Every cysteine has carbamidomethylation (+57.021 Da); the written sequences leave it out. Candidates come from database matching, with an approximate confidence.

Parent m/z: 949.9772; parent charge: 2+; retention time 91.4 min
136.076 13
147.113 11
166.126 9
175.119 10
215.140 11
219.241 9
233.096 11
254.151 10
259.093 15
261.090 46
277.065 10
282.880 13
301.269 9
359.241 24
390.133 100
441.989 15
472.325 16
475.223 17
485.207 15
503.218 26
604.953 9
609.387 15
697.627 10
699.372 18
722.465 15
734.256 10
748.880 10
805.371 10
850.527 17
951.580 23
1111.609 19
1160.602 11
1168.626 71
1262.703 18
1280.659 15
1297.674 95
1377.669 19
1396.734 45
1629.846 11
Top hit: MEEIVEGCTGALHILAR (99%)
Backbone bonds with an ion: 13 of 16 | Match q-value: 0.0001 | Neutral mass: 1897.940 Da | Order taken from the database: M1-E2, G10-A11, L15-A16
Labelled peaks: 390.133 b(3), 1297.674 y(12), 1168.626 y(11), 261.090 b(2), 1396.734 y(13), 503.218 b(4), 359.241 y(3), 951.580 y(9), 1111.609 y(10), 475.223 a(4), 850.527 y(8), 472.325 y(4), 722.465 y(6), 1280.659 y(12)-NH3, 485.207 b(4)-H2O, 609.387 y(5), 259.093 EE internal, 233.096 a(2), 175.119 y(1)

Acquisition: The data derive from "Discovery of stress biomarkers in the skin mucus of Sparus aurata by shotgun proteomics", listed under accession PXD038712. The sample is from Sparus aurata. Sample conditions: material: skin mucus; treatment: hypoxia. Digested with trypsin. These spectra were measured on Q Exactive.